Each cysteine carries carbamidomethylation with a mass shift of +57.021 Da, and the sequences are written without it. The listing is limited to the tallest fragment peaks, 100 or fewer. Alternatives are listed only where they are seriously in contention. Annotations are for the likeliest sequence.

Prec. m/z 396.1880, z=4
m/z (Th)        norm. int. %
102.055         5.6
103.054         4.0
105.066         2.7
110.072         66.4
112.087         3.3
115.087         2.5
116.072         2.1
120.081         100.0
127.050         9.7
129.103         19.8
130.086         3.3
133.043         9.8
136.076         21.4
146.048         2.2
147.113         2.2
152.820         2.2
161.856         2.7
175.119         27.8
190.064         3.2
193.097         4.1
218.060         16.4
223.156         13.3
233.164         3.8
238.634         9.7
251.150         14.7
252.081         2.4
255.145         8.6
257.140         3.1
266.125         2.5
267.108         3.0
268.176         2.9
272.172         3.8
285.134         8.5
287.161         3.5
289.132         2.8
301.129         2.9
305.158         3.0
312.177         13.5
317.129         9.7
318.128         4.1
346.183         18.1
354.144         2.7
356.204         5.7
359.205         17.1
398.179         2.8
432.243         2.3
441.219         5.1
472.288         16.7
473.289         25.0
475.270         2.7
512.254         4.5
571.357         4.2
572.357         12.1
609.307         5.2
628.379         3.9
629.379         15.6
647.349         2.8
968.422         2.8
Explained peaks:
ion	m/z
imm. F	120.081
imm. H	110.072
y1	175.119
y2	312.177
imm. E	102.055
y5	609.307
y3	441.219
y4	512.254
a2	233.164
imm. R-17	112.087
y5^2	305.158
Top candidate: FLSEHEETPAEHR (prob. 0.90)
Modifications: none
Formula: C68H100N20O24
Explained intensity: 41%
Backbone bonds with an ion: 5 of 12
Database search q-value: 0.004
Neutral mass: 1580.723 Da
Residues whose order the peaks leave open: F1-T8

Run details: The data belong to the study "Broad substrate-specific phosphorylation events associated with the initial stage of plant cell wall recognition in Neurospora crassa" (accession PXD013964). Organism: Neurospora crassa. Recorded for this sample: strain: FGSC 2489; genotype: wild type; medium: Vogel's salts, pre-grown on 2% sucrose; treatment: D-galacturonic acid + L-rhamnose; dose: 1 mM each; time: 2 minute. Digest: trypsin. Spectra from Q Exactive.